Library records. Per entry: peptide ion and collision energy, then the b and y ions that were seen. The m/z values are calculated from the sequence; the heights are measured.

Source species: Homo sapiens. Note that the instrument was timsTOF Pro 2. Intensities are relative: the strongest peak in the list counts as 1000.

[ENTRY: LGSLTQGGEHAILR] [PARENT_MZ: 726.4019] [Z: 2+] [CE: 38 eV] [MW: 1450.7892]
Ion m/z;Intensity;Ion
258.145;778;b3
288.203;1000;y2
401.287;144;y3
472.277;578;b5
472.324;933;y4
600.335;111;b6
795.447;489;y7
852.469;533;y8
980.527;778;y9
1051.517;111;b11
1081.575;522;y10
//

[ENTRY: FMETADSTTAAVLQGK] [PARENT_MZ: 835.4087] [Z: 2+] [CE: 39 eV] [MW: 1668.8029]
Ion m/z;Intensity;Ion
279.116;402;b2
332.193;748;y3
408.159;430;b3
445.277;589;y4
509.206;318;b4
544.345;365;y5
580.244;280;b5
615.382;1000;y6
686.420;280;y7
695.271;206;b6
787.467;336;y8
888.515;215;y9
975.547;196;y10
984.398;93;b9
1090.574;290;y11
1161.611;589;y12
1225.541;262;b12
1262.659;336;y13
1391.701;355;y14
//

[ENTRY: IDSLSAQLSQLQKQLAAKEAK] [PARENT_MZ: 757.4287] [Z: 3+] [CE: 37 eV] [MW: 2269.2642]
Ion m/z;Intensity;Ion
229.118;575;b2
316.150;336;b3
347.193;513;y3
429.234;451;b4
475.287;177;y4
546.325;97;y5
557.833;1000;y10++
587.304;177;b6
614.375;115;y11++
617.362;407;y6
715.362;239;b7
721.920;257;y13++
730.446;372;y7
778.462;407;y14++
842.491;938;y15++
858.504;186;y8
878.010;558;y16++
921.526;743;y17++
978.068;425;y18++
986.599;257;y9
1021.584;186;y19++
1079.097;566;y20++
1114.658;97;y10
1442.833;203;y13
1555.917;89;y14
//

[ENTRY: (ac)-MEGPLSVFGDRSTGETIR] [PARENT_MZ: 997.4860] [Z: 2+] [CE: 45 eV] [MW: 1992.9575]
Ion m/z;Intensity;Ion
360.122;122;b3
389.251;449;y3
457.175;1000;b4
570.259;112;b5
657.291;306;b6
763.394;235;y7
//

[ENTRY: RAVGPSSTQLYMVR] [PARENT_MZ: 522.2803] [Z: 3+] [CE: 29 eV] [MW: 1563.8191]
Ion m/z;Intensity;Ion
274.187;250;y2
384.235;991;b4
405.221;463;y6++
405.228;852;y3
499.275;667;b10++
568.291;917;y4
568.320;528;b6
646.327;333;b12++
655.352;472;b7
681.375;1000;y5
809.434;296;y6
910.482;93;y7
997.514;417;y8
997.543;426;b10
1084.546;102;y9
//

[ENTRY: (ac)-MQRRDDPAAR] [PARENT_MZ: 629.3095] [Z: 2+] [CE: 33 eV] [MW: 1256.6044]
Ion m/z;Intensity;Ion
414.246;1000;y4
458.218;134;b3
529.273;258;y5
614.319;127;b4
644.300;127;y6
729.346;115;b5
800.401;32;y7
844.373;153;b6
//